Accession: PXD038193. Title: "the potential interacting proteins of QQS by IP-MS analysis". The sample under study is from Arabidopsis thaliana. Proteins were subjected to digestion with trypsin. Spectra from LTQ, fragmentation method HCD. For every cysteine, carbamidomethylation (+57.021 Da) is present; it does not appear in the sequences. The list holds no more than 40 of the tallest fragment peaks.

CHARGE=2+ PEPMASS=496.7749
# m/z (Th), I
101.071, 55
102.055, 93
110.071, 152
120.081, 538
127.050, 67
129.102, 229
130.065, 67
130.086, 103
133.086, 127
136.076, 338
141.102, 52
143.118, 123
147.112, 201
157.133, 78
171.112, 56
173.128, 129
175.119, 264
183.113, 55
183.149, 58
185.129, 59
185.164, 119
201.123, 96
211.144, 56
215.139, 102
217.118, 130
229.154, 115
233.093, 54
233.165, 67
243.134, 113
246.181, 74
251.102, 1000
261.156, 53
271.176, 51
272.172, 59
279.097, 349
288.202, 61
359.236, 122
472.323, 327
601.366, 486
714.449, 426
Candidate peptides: {"DYLEIALR": "99%"}
Modifications: none
Calculated mass: 991.5338 Da
Backbone bonds with an ion: 6 of 7
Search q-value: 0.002
Measured neutral mass: 991.535 Da
Fragment matches:
m/z 251.102: a2+
m/z 601.366: y5+
m/z 714.449: y6+
m/z 279.097: b2+
m/z 136.076: Imm-Y
m/z 472.323: y4+
m/z 175.119: y1+
m/z 359.236: y3+
m/z 243.134: internal-LE
m/z 215.139: internal-LE-CO
m/z 102.055: Imm-E
m/z 157.133: internal-IA-CO
m/z 288.202: y2+
m/z 185.129: internal-IA
m/z 271.176: y2-NH3+